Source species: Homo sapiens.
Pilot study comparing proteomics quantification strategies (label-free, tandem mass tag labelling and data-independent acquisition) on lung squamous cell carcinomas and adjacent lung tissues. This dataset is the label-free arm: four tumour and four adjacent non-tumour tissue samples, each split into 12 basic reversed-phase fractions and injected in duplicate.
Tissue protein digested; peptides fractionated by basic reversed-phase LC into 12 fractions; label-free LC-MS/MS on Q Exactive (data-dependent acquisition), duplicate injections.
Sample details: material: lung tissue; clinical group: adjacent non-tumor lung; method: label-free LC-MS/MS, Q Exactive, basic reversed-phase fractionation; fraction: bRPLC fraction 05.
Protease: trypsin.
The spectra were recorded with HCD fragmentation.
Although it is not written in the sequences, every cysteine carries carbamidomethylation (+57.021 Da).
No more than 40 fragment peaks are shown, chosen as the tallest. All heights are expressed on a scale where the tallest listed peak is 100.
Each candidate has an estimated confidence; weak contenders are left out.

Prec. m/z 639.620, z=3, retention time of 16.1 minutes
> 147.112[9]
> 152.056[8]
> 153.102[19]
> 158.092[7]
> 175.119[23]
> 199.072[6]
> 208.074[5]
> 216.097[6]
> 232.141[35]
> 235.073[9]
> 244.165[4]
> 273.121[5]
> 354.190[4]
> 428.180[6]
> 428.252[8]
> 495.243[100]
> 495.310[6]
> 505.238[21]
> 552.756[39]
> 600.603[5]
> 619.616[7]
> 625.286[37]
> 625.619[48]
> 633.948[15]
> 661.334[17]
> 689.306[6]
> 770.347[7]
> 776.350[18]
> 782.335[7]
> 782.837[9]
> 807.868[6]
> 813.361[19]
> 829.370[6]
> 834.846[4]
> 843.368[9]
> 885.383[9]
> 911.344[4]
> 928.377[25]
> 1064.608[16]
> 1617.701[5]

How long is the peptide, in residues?
19 amino acid residues.

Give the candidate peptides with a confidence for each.
(+43.01)-GPRGETGDDGRDGVGSEGR
Estimated confidence: near certain

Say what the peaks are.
{"158.092": "y1-NH3", "175.119": "y1", "216.097": "y4-NH3++", "232.141": "y2", "354.190": "b3", "495.243": "y10++", "505.238": "y5", "552.756": "y11++", "633.948": "parent-NH3+++", "661.334": "y7", "689.306": "y14++", "776.350": "y8", "782.335": "y16++", "782.837": "y16++ iso1", "813.361": "b8", "834.846": "b17-NH3++", "843.368": "b17++", "911.344": "b9-NH3", "928.377": "b9"}

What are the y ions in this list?
y1, y2, y5, y7, y8, y10, y11, y14 and y16.